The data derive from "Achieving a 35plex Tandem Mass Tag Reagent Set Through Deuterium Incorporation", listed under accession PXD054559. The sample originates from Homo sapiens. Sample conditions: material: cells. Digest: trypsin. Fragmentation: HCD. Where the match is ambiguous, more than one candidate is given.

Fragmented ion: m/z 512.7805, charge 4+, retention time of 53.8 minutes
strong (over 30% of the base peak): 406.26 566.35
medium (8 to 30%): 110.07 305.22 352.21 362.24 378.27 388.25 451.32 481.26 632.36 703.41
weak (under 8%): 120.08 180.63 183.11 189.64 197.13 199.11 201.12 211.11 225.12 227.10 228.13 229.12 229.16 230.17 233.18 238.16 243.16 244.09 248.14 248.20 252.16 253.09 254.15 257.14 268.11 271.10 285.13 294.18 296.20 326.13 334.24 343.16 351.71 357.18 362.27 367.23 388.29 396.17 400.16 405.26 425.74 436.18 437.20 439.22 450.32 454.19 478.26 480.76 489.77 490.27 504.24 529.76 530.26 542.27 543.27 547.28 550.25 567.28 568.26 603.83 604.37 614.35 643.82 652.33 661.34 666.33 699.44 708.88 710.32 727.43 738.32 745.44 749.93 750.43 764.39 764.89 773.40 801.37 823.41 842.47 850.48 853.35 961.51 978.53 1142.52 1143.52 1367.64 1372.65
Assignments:
y1 +K[+304.2071] 451.32
y2 +D 566.35
y3 +H 703.41
y3++ 352.21
y4 +F 850.48
y4++ 425.74
y5 +Q 978.53
y5++ 489.77
y6++ +D 547.28
y7++ +L 603.83
y8++ +N[-17.0265] 652.33
y9++ +L 708.88
y10++ +E 773.40
b1 +[+304.2071]-T 406.26
b3 +PE 632.36
b4 +L 745.44
y5-NH3 961.51
y5-H2O++ 480.76
y5-NH3++ 481.26
y8-NH3++ 643.82
y10-H2O++ 764.39
y10-NH3++ 764.89
b3-H2O 614.35
b4-H2O 727.43
a1 378.27
a3 604.37
int LN[-17.0265]-CO 183.11
int PE-CO 199.11
int LD-CO 201.12
int LN[-17.0265] 211.11
int PE 227.10
int LD 229.12
int DQ 244.09
int HD 253.09
int FH-CO 257.14
int FH 285.13
int N[-17.0265]LD 326.13
int LDQ 357.18
int FHD 400.16
int PELN[-17.0265] 437.20
int LN[-17.0265]LD 439.22
int N[-17.0265]LDQ 454.19
int LDQF 504.24
H immonium 110.07
F immonium 120.08
intact tag 305.22
y5++ isotope 490.27
First choice: [+304.2071]-TPELN[-17.0265]LDQFHDK[+304.2071]
Probability: 0.90
Alternative assignments: none close
Modified residues: a TMTpro tag on the N-terminus, ammonia loss on N5 and a TMTpro tag on K12
Chemical formula: C80[13C]14H144N18[15N]4O28
Explained intensity: 76%
Protein match: Calnexin (CANX, P27824)
Protein's organism: Homo sapiens
Measured neutral mass: 2047.093 Da